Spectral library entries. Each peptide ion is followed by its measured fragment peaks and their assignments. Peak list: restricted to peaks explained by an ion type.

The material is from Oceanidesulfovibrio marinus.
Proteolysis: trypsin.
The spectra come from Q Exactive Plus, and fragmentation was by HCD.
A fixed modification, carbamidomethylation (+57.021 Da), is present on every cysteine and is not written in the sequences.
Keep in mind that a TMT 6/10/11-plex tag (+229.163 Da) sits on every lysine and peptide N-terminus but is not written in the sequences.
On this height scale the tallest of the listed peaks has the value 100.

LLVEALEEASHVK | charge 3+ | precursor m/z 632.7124
376.275|100 [y1]
475.344|86 [y2]
306.705|59 [y3^2]
110.072|58 [immonium H]
755.487|52 [b5]
612.403|38 [y3]
699.435|32 [y4]
350.221|28 [y4^2]
684.449|27 [b4]
868.570|25 [b6]
230.170|24 [whole tag]
102.055|22 [immonium E]
997.613|22 [b7]
385.740|20 [y5^2]
626.709|18 [precursor-H2O^3]
1126.655|14 [b8]
555.406|14 [b3]
702.390|14 [b11-H2O^2]
770.473|14 [y5]
450.261|12 [y6^2]
456.338|12 [b2]
259.092|12 [internal-EE]
343.254|12 [b1]
1197.692|11 [b9]
225.098|11 [internal-SH]
1284.723|11 [b10]
711.394|9 [b11^2]
899.513|9 [y6]
243.134|8 [internal-LE]
441.256|8 [y6-H2O^2]
760.932|8 [b12^2]
514.783|7 [y7^2]
1266.716|7 [b10-H2O]
Est. probability: 0.99